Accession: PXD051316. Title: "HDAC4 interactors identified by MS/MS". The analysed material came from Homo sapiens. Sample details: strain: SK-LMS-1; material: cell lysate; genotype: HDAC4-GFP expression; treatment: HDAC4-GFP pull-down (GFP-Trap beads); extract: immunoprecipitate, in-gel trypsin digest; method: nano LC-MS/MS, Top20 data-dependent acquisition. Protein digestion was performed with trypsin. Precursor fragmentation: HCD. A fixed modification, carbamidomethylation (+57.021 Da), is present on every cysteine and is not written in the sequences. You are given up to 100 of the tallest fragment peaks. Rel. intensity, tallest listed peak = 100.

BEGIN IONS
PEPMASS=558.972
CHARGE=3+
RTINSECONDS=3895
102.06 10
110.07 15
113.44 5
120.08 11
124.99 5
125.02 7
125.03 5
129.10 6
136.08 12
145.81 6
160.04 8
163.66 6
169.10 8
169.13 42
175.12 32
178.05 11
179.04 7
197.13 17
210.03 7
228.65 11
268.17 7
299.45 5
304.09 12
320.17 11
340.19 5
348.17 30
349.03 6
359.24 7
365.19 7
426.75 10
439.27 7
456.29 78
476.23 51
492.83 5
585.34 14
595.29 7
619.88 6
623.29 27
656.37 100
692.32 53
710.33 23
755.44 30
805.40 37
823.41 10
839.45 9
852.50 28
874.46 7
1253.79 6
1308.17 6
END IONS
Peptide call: LD(-18.01)HQFSLPVAEPALR
Estimated confidence: high, 85%
Theoretical neutral mass: 1673.8889 Da
Backbone bonds with an ion: 11 of 14
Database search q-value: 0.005
From protein: Histone deacetylase 4 (HDAC4, P56524)
Measured neutral mass: 1673.894 Da
Order not shown by the fragments: L1-H3, A13-L14
Fragment ions: 102.06: immonium E | 110.07: immonium H | 120.08: immonium F | 169.10: internal PA | 169.13: internal PV-28 | 175.12: y1 | 197.13: internal PV | 228.65: y4^2 | 268.17: internal PVA | 320.17: a3 | 348.17: b3 | 359.24: y3 | 426.75: y8^2 | 439.27: y4-17 | 456.29: y4 | 476.23: b4 | 585.34: y5 | 623.29: b5 | 656.37: y6 | 692.32: b6-18 | 710.33: b6 | 755.44: y7 | 805.40: b7-18 | 823.41: b7 | 852.50: y8